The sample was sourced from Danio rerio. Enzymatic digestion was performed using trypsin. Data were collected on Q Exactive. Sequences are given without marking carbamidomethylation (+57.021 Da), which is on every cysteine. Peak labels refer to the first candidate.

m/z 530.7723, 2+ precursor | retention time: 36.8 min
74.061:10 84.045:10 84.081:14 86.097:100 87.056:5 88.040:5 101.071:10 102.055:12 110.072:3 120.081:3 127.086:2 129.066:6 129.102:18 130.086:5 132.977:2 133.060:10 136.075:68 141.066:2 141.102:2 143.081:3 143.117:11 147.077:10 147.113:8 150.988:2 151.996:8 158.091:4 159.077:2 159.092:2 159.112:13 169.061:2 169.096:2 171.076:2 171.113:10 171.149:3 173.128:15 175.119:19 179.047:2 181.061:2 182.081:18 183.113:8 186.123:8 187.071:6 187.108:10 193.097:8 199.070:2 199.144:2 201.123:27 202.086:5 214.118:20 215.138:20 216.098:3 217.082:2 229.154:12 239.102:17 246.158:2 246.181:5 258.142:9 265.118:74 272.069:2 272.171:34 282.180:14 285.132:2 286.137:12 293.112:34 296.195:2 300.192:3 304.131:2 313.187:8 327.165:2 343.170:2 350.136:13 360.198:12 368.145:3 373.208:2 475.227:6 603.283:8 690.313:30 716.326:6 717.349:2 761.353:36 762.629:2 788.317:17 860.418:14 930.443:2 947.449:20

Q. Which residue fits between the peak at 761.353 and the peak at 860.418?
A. The gap amounts to 99.065; the matching residue is valine (V) at residue mass 99.068.

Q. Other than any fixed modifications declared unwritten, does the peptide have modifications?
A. No, none to report.

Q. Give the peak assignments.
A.
86.097 imm L/I
761.353 y7
690.313 y6
201.123 b2
947.449 y9
175.119 y1
173.128 a2
282.180 b3-H2O
860.418 y8
360.198 y3
84.045 imm Q-NH3
101.071 imm Q
258.142 internal-SVA
603.283 y5
183.113 b2-H2O
475.227 y4
87.056 imm N
88.040 imm D
158.091 y1-NH3
300.192 b3
343.170 y3-NH3
246.158 y2

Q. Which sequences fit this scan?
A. ISVASQDNAR (confidence 99%)

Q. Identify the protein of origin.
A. Keratin 97 (krt97, Q6DHU3), residues 139 to 148.